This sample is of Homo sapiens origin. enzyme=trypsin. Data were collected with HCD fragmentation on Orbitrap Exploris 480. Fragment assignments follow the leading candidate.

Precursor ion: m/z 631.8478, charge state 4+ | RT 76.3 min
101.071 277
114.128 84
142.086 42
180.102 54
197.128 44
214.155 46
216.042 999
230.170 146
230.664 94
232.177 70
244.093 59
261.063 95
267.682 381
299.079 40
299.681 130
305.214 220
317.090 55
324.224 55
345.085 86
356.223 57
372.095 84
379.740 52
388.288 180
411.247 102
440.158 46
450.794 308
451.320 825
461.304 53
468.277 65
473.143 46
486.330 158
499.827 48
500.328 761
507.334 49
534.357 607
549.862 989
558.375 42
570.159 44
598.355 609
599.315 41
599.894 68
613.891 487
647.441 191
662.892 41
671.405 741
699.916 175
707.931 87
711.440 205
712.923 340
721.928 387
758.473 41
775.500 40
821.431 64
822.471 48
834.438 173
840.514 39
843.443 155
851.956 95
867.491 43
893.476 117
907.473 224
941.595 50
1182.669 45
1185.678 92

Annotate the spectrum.
451.320 → y1
598.355 → y2
299.681 → y2++
711.440 → y3
356.223 → y3++
468.277 → b1
450.794 → b2++
500.328 → b3++
549.862 → b4++
613.891 → b5++
671.405 → b6++
721.928 → b7++
843.443 → b8++
907.473 → b9++
534.357 → y2-CH4SO
267.682 → y2-CH4SO++
647.441 → y3-CH4SO
324.224 → y3-CH4SO++
775.500 → y4-CH4SO
822.471 → y4-NH3
662.892 → b6-NH3++
712.923 → b7-H2O++
834.438 → b8-H2O++
244.093 → int(QD)
317.090 → int(TY[+79.9663]-CO)
345.085 → int(TY[+79.9663])
372.095 → int(Y[+79.9663]Q)
473.143 → int(TY[+79.9663]Q)
101.071 → imm(Q)
216.042 → imm(Y(ph))
305.214 → whole tag

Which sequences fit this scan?
[+304.2071]-YK[+304.2071]VVQDTY[+79.9663]QIM[+15.9949]K[+304.2071] - 95%

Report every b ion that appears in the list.
b1, b2, b3, b4, b5, b6, b7, b8 and b9.

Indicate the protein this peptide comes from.
Hepatocyte growth factor-regulated tyrosine kinase substrate (HGS, O14964), residues 125 to 136.

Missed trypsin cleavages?
Yes, 1: after K2.